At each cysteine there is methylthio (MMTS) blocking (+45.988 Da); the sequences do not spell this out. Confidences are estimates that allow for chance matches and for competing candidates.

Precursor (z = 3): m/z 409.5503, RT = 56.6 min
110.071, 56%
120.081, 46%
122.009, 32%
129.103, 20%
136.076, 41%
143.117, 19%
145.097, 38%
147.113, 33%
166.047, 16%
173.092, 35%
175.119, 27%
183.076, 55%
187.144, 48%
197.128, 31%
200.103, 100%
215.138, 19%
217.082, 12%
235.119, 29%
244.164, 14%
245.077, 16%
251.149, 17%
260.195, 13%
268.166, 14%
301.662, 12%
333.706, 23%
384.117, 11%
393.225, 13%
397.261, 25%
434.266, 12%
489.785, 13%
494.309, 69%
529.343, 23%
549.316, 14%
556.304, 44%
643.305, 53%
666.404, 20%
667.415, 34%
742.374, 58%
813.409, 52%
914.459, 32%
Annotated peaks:
m/z 147.113: y1
m/z 260.195: y2
m/z 494.309: y4
m/z 643.305: y5
m/z 742.374: y6
m/z 813.409: y7
m/z 914.459: y8
m/z 200.103: b2
m/z 129.103: y1-H2O
m/z 183.076: b2-NH3
m/z 145.097: TA-CO internal
m/z 173.092: TA internal
m/z 187.144: IT-CO internal
m/z 197.128: IT-H2O internal
m/z 215.138: IT internal
m/z 235.119: PH internal
m/z 251.149: HI internal
m/z 384.117: CPH internal
m/z 110.071: Imm-H
Match: AQITAVCPHIK
Certainty: very strong
Theoretical neutral mass: 1225.6311 Da; Precursor mass error: -1.7 ppm; Intensity explained: 62%; Bonds covered: 8 of 10; Protein: E3 ubiquitin-protein ligase (Dtx3l, D3Z8X6); Residues: 217-227; Species: Rattus norvegicus; Precursor neutral mass: 1225.629 Da; Order taken from the database: A1-Q2, P8-H9

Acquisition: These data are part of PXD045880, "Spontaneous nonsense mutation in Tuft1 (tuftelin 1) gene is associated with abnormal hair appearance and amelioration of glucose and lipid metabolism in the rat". Organism of origin: Rattus norvegicus. The sample: strain: BXH6 recombinant inbred; material: liver; genotype: Tuft1 nonsense mutant. Protein cleavage by trypsin. Data were collected with HCD fragmentation on Orbitrap Exploris 480.